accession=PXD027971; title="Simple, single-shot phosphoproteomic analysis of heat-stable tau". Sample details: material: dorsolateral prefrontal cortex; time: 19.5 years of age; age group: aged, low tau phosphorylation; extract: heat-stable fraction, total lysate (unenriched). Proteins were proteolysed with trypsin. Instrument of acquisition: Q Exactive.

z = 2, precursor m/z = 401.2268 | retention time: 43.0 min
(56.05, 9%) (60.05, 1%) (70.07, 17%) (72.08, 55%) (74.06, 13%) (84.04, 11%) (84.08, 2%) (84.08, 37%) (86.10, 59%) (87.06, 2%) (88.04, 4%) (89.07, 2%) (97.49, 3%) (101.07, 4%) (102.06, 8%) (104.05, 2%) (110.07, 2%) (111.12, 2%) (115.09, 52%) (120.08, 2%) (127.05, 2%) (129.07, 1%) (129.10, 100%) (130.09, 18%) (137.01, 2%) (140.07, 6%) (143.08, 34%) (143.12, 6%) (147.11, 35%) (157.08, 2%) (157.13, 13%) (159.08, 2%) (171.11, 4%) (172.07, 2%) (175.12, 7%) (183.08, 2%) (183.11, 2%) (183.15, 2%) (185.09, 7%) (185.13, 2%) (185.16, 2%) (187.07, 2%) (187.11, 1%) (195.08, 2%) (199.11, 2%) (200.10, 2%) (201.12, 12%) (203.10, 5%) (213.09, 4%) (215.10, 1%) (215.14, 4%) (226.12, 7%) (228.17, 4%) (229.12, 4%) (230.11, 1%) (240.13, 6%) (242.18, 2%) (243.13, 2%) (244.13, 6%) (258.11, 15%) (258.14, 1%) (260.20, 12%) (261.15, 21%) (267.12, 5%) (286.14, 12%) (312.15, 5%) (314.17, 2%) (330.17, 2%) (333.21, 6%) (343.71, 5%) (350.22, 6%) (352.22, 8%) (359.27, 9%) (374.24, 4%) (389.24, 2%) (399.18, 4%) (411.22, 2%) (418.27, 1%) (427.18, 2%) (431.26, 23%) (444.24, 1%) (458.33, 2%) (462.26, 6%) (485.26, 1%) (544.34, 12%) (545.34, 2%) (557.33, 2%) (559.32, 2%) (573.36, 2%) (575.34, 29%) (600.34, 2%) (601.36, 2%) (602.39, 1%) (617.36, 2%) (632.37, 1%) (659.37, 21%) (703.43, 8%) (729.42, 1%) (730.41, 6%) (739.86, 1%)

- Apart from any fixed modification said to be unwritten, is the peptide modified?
  No, there is none to report.

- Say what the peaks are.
  147.11 y1
261.15 y2
374.24 y3
431.26 y4
544.34 y5
659.37 y6
730.41 y7
143.08 b2
258.11 b3
129.10 y1-H2O
130.09 y1-NH3
244.13 y2-NH3
115.09 a2
230.11 a3
286.14 internal DLG
84.08 immonium K-NH3
86.10 immonium L/I
87.06 immonium N
88.04 immonium D

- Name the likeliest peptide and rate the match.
  AADLGLNK, probability 99%

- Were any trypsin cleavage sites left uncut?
  None present.

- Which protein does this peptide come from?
  Histidine triad nucleotide-binding protein 1 (HINT1, F6R248, Macaca mulatta), residues 85 to 92 (shared; other genes: 1).

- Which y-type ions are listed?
  y1, y2, y3, y4, y5, y6 and y7.

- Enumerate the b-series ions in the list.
  b2 and b3.